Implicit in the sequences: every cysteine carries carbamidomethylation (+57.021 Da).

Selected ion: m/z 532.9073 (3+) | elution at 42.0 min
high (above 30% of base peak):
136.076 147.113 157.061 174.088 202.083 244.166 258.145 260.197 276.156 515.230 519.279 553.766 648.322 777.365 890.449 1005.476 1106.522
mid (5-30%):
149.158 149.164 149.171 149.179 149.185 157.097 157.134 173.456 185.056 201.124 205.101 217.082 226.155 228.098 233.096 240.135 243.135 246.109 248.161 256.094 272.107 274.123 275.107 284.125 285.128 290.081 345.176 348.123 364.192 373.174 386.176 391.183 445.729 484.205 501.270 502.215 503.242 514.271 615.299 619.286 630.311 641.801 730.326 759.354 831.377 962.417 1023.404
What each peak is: 147.11 y1, 276.16 y2, 391.18 y3, 519.28 y4, 648.32 y5, 777.37 y6, 890.45 y7, 445.73 y7²⁺, 1005.48 y8, 503.24 y8²⁺, 1106.52 y9, 553.77 y9²⁺, 619.29 y10²⁺, 202.08 b2, 258.15 y2-H2O, 373.17 y3-H2O, 501.27 y4-H2O, 630.31 y5-H2O, 759.35 y6-H2O, 185.06 b2-NH3, 174.09 a2, 205.10 internal TM-CO, 217.08 internal TD, 228.10 internal SGT-H2O, 233.10 internal TM, 243.14 internal IE, 246.11 internal SGT, 348.12 internal MTD, 502.22 internal EEKD
Proposed peptide: NSGTMTDIEEKDEK (confidence 0.99)
PTMs: none; Mass error: +1.0 ppm; Explained intensity: 56%; Taxon: Fusobacterium nucleatum; Neutral mass: 1595.700 Da; Order not shown by the fragments: N1-S2, G3-T4

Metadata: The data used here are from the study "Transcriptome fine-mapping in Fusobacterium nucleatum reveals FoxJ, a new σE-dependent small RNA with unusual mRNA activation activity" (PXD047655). The material is from Fusobacterium nucleatum subsp. nucleatum ATCC 23726. Conditions of this sample: strain: ATCC 23726; material: cells; genome: NZ_CP028109.1. The peptides come from proteins digested with trypsin. Peptides were fragmented with HCD and the spectra were recorded on Orbitrap Fusion.